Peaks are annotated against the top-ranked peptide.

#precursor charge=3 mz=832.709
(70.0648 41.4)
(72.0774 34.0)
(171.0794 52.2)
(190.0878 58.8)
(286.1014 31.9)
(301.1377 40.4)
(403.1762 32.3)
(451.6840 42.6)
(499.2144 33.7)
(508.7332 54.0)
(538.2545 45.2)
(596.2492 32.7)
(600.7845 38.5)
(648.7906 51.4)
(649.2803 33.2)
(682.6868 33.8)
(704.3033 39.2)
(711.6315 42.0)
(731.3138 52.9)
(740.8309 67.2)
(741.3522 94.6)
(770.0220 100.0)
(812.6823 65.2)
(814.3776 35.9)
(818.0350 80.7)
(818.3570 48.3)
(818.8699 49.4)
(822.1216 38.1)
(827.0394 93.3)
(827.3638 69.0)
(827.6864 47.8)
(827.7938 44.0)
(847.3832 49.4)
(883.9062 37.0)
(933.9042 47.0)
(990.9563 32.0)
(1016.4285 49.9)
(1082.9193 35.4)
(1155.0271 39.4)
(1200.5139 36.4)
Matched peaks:
ion	m/z
immonium P	70.0648
immonium V	72.0774
b2-H2O	171.0794
b4	403.1762
y7-NH3^2	451.6840
b5-H2O	499.2144
y8^2	508.7332
y4	538.2545
y10^2	600.7845
y5-H2O	649.2803
y14^2	818.8699
precursor-NH3^3	827.0394
y16^2	933.9042
y8	1016.4285
Plausible peptides: {"TSVDNITEGLVELAPDHEDTFR plus a calcium ion in place of two protons (+37.947 Da), site not determined": "toss-up"}
Neutral mass: 2495.105 Da

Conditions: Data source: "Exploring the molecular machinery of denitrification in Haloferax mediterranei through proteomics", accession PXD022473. Source organism: Haloferax mediterranei ATCC 33500. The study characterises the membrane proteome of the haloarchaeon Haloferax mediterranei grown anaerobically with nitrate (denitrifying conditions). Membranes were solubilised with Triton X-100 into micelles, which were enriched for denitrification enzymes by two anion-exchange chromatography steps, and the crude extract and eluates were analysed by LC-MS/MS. Experimental condition: strain: R-4 (ATCC 33500); material: membrane fraction (detergent micelles); genotype: wild type; treatment: anaerobic with 50 mM nitrate (denitrifying); time: 6 days anaerobic incubation; medium: 20% salt water with 0.5% yeast extract; extract: Triton X-100 solubilised membrane proteins; method: reversed-phase peptide LC, positive ESI QTOF, Auto MS/MS. Proteolysis was carried out with trypsin. Ions fragmented via CID.